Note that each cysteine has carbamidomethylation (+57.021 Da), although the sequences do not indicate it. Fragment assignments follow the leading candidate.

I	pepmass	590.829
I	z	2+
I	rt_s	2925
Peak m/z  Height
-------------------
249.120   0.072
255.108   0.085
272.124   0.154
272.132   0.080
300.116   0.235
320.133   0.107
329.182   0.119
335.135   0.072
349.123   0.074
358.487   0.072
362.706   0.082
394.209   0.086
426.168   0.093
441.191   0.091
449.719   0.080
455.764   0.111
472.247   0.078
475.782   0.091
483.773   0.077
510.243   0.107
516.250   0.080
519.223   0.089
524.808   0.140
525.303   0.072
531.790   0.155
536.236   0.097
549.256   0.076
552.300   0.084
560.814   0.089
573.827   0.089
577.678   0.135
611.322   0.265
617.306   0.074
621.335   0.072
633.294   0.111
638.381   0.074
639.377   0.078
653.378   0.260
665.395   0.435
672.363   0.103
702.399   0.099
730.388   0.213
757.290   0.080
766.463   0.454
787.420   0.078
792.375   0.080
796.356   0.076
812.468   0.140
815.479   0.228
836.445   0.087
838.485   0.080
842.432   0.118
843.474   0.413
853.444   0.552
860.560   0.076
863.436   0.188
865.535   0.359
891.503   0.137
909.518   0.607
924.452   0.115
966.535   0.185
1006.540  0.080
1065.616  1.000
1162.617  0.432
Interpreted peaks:
255.108 b2-NH3
272.132 b2
516.250 b4
524.808 y8-NH3 2+
617.306 b5
665.395 y5
730.388 b6
812.468 y6
815.479 a7
843.474 b7
891.503 y7-H2O
909.518 y7
1006.540 b8
1065.616 y8
Peptide call: DRPFTILYR
Conf.: 99%
Chemical formula: C55H85N15O14 | Matched intensity: 36% | Bond coverage: 8 of 8 | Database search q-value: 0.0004 | Measured neutral mass: 1179.643 Da | Stretches of unproven order: none

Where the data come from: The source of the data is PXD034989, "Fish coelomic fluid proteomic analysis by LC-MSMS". Protein cleavage by trypsin. Measured on timsTOF Pro.